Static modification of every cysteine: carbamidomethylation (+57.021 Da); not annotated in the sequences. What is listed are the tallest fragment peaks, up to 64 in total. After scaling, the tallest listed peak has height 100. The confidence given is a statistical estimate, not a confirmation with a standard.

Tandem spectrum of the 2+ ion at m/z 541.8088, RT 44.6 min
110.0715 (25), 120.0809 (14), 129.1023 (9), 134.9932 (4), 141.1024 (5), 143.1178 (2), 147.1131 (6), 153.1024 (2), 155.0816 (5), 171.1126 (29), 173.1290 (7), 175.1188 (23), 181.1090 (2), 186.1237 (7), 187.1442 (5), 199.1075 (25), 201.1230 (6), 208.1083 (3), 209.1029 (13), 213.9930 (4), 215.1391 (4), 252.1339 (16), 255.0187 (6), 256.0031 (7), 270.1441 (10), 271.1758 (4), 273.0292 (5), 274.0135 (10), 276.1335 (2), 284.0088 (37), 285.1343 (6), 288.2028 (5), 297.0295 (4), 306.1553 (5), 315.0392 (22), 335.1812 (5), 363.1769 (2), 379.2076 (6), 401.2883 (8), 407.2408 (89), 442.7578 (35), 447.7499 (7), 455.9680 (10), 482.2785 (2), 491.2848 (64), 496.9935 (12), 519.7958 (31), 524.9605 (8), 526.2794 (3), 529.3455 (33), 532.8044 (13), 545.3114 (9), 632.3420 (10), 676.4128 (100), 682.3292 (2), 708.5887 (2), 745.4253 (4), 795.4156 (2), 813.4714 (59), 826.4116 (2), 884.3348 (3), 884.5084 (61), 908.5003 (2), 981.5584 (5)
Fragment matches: y1 = 175.1188 | y2 = 288.2028 | y3 = 401.2883 | y4 = 529.3455 | y5 = 676.4128 | y6 = 813.4714 | y6(2+) = 407.2408 | y7 = 884.5084 | y7(2+) = 442.7578 | y8 = 981.5584 | y8(2+) = 491.2848 | b2 = 199.1075 | b3 = 270.1441 | b6 = 682.3292 | b7 = 795.4156 | b8 = 908.5003 | y2-NH3 = 271.1758 | b3-H2O = 252.1339 | a2 = 171.1126 | precursor-H2O(2+) = 532.8044 | int AH-CO = 181.1090 | int AH = 209.1029 | int FQ = 276.1335 | int HF = 285.1343 | int PAH = 306.1553 | int HFQL = 526.2794 | immonium H = 110.0715 | immonium F = 120.0809
Peptide matches:
#1 TPAHFQLLR, probability 99%
Elemental formula: C50H79N15O12
Monoisotopic mass: 1081.6033 Da
Intensity explained: 71%
Protein match: E1A-binding protein p400 (EP400, Q96L91)
Organism: Homo sapiens
Stretches of unproven order: none

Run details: In terms of species, the sample is from Homo sapiens. Fragmentation type: HCD.